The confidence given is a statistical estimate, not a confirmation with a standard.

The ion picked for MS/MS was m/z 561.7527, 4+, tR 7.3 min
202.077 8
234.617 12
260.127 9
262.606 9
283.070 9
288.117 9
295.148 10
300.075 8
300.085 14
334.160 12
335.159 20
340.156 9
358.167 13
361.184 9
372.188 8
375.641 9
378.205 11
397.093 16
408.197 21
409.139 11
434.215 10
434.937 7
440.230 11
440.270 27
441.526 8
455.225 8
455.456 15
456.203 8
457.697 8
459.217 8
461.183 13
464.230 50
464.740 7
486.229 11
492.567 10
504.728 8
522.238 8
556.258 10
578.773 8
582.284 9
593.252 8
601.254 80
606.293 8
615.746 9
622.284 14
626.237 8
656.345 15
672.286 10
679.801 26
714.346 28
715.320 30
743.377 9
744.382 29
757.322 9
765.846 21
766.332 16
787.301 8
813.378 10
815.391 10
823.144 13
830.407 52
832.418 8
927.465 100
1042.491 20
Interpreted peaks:
- 440.270: y3 +KHR
- 656.345: y5 +TD
- 743.377: y6 +S
- 830.407: y7 +S
- 927.465: y8 +P
- 464.230: y8^2+
- 1042.491: y9 +D
- 578.773: y10^2+ +N
- 622.284: y11^2+ +S
- 679.801: y12^2+ +D
- 715.320: y13^2+ +A
- 765.846: y14^2+ +T
- 372.188: b3 +NEK
- 486.229: b4 +N
- 601.254: b5 +D
- 714.346: b6 +I
- 815.391: b7 +T
- 408.197: b7^2+
- 295.148: y2-NH3
- 813.378: y7-NH3
- 455.225: y8-H2O^2+
- 757.322: y14-NH3^2+
- 234.617: b4-H2O^2+
- 593.252: b11-NH3^2+
- 288.117: TAD internal
Likeliest peptide: NEKNDITADSNDPSSTDKHR - 99%
Modified residues: none; Chemical formula: C88H142N30O39; Theoretical neutral mass: 2243.0050 Da; Explained intensity: 59%; Bonds covered: 14 of 19; Measured neutral mass: 2242.982 Da

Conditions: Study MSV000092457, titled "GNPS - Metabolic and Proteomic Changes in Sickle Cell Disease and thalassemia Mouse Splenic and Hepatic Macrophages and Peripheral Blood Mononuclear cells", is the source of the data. Taxon: Mus musculus. Sample conditions: material: spleen macrophages; health: beta-thalassemia; genotype: Hbbth3/+ (heterozygous beta1/beta2 globin deletion). Proteolysis was carried out with trypsin. Analysis was carried out on timsTOF Pro 2.